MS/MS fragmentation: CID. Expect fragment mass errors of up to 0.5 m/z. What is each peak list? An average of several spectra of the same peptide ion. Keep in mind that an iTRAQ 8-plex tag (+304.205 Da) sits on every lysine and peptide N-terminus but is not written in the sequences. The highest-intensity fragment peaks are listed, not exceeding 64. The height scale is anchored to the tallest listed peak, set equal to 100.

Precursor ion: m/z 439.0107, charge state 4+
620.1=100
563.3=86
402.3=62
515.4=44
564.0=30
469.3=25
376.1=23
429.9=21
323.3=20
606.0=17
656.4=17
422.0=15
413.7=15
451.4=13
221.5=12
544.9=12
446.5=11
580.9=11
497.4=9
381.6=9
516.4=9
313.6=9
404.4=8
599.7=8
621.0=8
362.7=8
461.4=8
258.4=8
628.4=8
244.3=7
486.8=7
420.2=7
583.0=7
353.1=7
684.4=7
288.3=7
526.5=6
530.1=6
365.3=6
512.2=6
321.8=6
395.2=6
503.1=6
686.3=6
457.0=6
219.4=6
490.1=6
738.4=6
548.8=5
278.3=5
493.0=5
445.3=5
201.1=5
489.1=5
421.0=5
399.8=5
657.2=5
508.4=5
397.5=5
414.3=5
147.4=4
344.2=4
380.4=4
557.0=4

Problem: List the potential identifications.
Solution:
  HLRPEMGLLNIR 0.99

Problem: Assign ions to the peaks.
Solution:
288.3: y2
376.1: b7³⁺
402.3: y3
413.7: b8³⁺
414.3: a1
451.4: b9³⁺
469.3: b5²⁺
497.4: y4-H2O
515.4: y4
516.4: y4 M+1
563.3: b7²⁺
599.7: y10²⁺
620.1: b8²⁺
628.4: y5
656.4: y11²⁺